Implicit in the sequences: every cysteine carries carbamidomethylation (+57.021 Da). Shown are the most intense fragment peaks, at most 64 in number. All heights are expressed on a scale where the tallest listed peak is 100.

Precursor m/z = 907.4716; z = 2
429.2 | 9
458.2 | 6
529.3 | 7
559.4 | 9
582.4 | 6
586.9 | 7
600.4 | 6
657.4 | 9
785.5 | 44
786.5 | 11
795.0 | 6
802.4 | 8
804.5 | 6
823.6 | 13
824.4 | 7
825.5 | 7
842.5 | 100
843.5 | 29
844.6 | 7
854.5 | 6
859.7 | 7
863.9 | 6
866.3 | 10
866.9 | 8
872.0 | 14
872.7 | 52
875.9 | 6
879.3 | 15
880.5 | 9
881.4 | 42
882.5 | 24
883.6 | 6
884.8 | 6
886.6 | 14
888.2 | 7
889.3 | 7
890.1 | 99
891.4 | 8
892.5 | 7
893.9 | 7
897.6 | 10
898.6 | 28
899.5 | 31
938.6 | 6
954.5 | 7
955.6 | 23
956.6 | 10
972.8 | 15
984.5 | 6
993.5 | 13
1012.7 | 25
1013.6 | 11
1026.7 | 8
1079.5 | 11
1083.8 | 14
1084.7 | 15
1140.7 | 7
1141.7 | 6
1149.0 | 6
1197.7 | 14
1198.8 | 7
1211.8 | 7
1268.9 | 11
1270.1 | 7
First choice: no peptide assigned
Precursor neutral mass: 1812.929 Da

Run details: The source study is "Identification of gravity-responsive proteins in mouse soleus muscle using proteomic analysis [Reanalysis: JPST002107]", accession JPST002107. Sample origin: Mus musculus. The proteins underwent trypsin digestion. Mass spectrometer used: LTQ Orbitrap Elite. The fragment scans are low resolution (about ±0.5 m/z).